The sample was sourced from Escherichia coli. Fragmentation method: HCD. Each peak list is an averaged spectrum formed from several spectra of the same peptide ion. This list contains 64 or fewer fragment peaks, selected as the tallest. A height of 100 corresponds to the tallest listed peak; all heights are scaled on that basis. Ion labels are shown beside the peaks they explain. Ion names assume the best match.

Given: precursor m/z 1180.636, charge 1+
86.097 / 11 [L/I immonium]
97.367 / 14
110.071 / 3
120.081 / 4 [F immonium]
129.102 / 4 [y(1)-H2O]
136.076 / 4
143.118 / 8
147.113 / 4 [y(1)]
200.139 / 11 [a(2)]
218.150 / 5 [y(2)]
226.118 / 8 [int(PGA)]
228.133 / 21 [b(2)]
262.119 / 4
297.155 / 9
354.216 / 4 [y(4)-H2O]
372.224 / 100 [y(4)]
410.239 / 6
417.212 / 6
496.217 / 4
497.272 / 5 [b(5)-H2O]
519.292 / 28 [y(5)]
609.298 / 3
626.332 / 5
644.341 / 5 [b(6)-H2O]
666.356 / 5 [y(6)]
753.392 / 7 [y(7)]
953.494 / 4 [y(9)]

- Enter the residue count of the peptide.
  11 amino acid residues.

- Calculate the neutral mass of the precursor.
  First m/z − 1.00728, then × 1: 1179.629 Da.

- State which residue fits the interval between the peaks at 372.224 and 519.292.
  The interval measures 147.068 and matches phenylalanine (F), residue mass 147.068.

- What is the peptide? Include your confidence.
  1. NISLSFFPGAK (0.99)

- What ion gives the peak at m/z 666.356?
  Ion: y(6). m/z: 666.356. Corresponds to the last 6 residues (FFPGAK), charge 1+.

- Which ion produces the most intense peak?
  Ion y(4) is the peak at m/z 372.224: the last 4 residues (PGAK), charge 1+.

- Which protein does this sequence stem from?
  Energy-dependent translational throttle protein EttA (ettA, P0A9W3), residues 24 to 34.

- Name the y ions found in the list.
  y1, y2, y4, y5, y6, y7 and y9.